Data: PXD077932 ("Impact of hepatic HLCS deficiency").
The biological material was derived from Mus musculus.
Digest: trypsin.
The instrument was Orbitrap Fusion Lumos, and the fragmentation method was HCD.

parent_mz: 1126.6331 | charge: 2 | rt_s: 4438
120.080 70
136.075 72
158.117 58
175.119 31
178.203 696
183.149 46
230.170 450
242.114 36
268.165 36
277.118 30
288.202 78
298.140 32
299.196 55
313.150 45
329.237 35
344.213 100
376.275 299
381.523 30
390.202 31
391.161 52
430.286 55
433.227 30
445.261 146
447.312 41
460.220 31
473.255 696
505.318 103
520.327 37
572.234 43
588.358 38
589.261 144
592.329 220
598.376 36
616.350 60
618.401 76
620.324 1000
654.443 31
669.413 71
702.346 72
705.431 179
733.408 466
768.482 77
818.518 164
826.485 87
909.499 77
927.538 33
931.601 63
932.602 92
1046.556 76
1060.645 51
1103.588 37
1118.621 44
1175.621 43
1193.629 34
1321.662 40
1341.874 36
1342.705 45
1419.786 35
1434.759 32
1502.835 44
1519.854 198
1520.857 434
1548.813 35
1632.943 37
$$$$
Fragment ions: y1 at 376.275; y2 at 505.318; y3 at 618.401; y4 at 705.431; y5 at 818.518; y6 at 931.601; y7 at 1060.645; y11 at 1519.854; y12 at 1632.943; b1 at 344.213; b2 at 473.255; b3 at 620.324; b4 at 733.408; b9 at 1321.662; y11-NH3 at 1502.835; a2 at 445.261; a3 at 592.329; EF internal at 277.118; PTN internal at 313.150; EFI internal at 390.202; NFE internal at 391.161; PTNF internal at 460.220; PTNFE internal at 589.261; PTNFEI internal at 702.346; immonium F at 120.080; tag ion at 230.170
Peptide call: [TMT6plex]-NEFIPTNFEILSLEK[TMT6plex]
Confidence: 0.99
Intensity explained: 63%
Bond coverage: 11 of 14
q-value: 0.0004
Source protein: Insulin-degrading enzyme (Ide, Q9JHR7)
Location: 528-542
Protein's organism: Mus musculus
Precursor neutral mass: 2251.252 Da